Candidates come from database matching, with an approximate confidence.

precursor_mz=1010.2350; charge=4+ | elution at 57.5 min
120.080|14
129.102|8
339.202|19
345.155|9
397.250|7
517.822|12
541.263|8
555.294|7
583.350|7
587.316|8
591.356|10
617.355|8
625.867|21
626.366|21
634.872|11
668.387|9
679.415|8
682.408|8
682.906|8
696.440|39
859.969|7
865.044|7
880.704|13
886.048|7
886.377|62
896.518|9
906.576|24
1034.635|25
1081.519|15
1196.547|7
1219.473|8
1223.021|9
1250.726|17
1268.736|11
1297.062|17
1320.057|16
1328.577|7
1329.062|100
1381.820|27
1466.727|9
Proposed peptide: KLNLNLPLQFSLPN[Deamidated]GDNSTTTNTDQNN[Deamidated]ATM[Oxidation]GEETAKK [70%]
Observed mass: 4036.911 Da
Annotated peaks: y_10 = 1081.519, y_10(2+) = 541.263, y_11 = 1196.547, y_23(2+) = 1223.021, y_25(2+) = 1329.062, y_25(3+) = 886.377, b_5 = 583.350, b_6 = 696.440, b_7(2+) = 397.250, b_8 = 906.576, b_9 = 1034.635, b_9(2+) = 517.822, b_10(2+) = 591.356, b_11 = 1268.736, b_11(2+) = 634.872, b_12 = 1381.820, y_1-18 = 129.102, y_25-64(2+) = 1297.062, y_25-18(2+) = 1320.057, b_3-17 = 339.202, b_6-17 = 679.415, b_11-18 = 1250.726, b_11-18(2+) = 625.867, b_12-18(2+) = 682.408, b_12-17(2+) = 682.906, imm(F) = 120.080, b_11-18(2+) isotope = 626.366

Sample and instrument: The sample was sourced from Saccharomyces cerevisiae. The study examines how the AT-hook in the catalytic subunit Snf2 regulates yeast SWI/SNF chromatin remodeling activity. Here, purified yeast SWI/SNF bound to nucleosomes was chemically crosslinked and analysed by crosslinking mass spectrometry to map contacts of the AT-hook with the SnAC and ATPase domains and with histones. The sample: material: purified SWI/SNF complex bound to nucleosomes; treatment: BS3 crosslinking; dose: 115 uM BS3; time: 2 h crosslinking. Proteolytic enzyme: trypsin. Instrument: LTQ Orbitrap Elite; fragmentation: HCD.